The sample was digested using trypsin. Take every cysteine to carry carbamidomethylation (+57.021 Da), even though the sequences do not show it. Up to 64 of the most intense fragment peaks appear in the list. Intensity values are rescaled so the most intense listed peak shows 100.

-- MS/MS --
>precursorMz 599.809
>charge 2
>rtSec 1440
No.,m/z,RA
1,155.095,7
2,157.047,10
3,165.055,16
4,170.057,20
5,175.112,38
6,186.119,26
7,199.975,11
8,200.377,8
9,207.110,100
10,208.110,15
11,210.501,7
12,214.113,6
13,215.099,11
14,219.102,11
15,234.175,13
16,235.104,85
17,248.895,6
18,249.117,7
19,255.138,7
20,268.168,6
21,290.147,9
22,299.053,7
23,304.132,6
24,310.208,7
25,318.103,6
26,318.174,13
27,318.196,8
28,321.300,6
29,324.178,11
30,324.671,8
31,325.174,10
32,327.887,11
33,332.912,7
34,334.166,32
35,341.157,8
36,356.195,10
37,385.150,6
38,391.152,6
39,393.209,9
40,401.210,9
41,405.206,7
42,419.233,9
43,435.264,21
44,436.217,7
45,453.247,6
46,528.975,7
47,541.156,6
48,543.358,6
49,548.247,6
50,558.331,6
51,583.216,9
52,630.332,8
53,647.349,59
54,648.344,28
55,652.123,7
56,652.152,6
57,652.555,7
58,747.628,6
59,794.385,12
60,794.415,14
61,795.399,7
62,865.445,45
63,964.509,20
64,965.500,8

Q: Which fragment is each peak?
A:
207.110 a2
235.104 b2
647.349 y5
865.445 y7
175.112 y1
334.166 b3
648.344 y5 isotope
435.264 y3
964.509 y8
208.110 a2 isotope
794.415 y6
318.174 internal VAF
324.178 y5++
965.500 y8 isotope
630.332 y5-NH3
405.206 b4

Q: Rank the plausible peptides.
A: {"AYVAFPDFLR": 0.99}

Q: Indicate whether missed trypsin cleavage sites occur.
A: Missed cleavages: none.

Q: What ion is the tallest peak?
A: m/z 207.110 represents a2, namely the first 2 residues (AY), charge 1+, minus CO.

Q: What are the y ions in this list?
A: y1, y3, y5, y6, y7 and y8.

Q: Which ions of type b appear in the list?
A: b2, b3 and b4.